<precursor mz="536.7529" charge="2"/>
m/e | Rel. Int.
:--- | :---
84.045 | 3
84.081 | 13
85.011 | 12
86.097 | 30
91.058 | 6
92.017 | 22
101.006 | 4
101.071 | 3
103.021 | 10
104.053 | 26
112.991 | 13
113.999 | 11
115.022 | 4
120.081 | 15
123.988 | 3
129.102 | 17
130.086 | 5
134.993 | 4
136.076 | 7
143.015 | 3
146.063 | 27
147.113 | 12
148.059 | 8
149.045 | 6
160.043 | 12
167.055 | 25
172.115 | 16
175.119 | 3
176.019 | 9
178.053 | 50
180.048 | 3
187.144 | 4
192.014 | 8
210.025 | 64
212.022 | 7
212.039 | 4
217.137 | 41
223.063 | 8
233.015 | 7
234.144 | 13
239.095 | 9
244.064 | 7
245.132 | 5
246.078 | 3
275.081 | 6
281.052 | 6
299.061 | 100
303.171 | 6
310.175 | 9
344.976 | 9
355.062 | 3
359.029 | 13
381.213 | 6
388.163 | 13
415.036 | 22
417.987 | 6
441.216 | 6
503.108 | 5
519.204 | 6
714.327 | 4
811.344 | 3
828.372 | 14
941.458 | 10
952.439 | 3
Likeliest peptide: MLNC(cam)LMYK 0.99
Mods: carbamidomethylation on C4 | Chemical formula: C46H77N11O12S3 | Monoisotopic mass: 1071.4915 Da | Precursor error: -0.3 ppm | Bonds covered: 7 of 7 | Precursor neutral mass: 1071.491 Da | Residues whose order the peaks leave open: none
Ion assignments: 147.113 -> y1, 310.175 -> y2, 441.216 -> y3, 714.327 -> y5, 828.372 -> y6, 941.458 -> y7, 245.132 -> b2, 519.204 -> b4, 129.102 -> y1-H2O, 130.086 -> y1-NH3, 811.344 -> y6-NH3, 217.137 -> a2, 388.163 -> int(LNC(cam)), 84.081 -> immonium K-NH3, 86.097 -> immonium L/I, 104.053 -> immonium M, 136.076 -> immonium Y

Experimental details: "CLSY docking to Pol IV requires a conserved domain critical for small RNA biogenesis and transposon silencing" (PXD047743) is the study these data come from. Source organism: Arabidopsis thaliana. Sample conditions: material: flowers, immunoprecipitated. Digestion was done with trypsin. For these measurements the instrument was Q Exactive.